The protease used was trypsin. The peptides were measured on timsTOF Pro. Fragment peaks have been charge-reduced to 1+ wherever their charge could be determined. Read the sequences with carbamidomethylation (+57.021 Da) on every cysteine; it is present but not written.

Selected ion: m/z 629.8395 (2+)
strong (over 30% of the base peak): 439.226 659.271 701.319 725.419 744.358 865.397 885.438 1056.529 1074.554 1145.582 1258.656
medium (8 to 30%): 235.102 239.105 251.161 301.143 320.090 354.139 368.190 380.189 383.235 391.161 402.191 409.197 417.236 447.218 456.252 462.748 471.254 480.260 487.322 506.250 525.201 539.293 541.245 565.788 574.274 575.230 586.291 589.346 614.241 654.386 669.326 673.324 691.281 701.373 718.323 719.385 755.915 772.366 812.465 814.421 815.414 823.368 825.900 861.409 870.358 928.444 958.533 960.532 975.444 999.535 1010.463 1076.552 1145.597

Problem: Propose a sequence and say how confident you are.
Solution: IADFSTHLINK (confidence 99%)

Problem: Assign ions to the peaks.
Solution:
internal-STHL: 439.226
b4: 447.218
y8++: 480.260
y4: 487.322
y6: 725.419
b7: 772.366
y7: 812.465
b8: 885.438
y9-H2O: 1056.529
y9: 1074.554
y10: 1145.597